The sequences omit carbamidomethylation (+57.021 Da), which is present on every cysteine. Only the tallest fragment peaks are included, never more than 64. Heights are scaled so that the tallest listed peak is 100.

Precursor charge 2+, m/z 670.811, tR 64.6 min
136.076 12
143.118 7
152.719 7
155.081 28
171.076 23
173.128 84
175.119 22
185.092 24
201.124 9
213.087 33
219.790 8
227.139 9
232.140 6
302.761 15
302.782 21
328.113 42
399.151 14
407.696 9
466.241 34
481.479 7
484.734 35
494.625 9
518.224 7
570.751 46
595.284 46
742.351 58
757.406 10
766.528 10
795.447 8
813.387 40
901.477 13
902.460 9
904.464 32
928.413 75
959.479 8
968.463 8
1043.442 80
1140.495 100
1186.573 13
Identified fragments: 175.119: y1, 232.140: y2, 466.241: y4, 595.284: y5, 742.351: y6, 813.387: y7, 928.413: y8, 1043.442: y9, 1140.495: y10, 570.751: y10++, 201.124: b2, 173.128: a2, 185.092: internal-PD-CO, 213.087: internal-PD, 328.113: internal-PDN[Deamidated], 399.151: internal-PDN[Deamidated]A
Peptide: SIPDN[Deamidated]AFQ[Deamidated]SFGR
Match probability: 99%
Monoisotopic mass: 1339.6044 Da
Explained intensity: 70%
Backbone bonds with an ion: 9 of 11
Source protein: Chondroadherin (CHAD, O15335)
Location: 233-244
Stretches of unproven order: S1-I2, S9-F10

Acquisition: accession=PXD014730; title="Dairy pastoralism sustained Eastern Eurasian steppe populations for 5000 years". The biological material was derived from Homo sapiens. Conditions of this sample: material: dental calculus; extract: demineralized, SP3 protein extraction. Digestion: trypsin. Instrument | Q Exactive.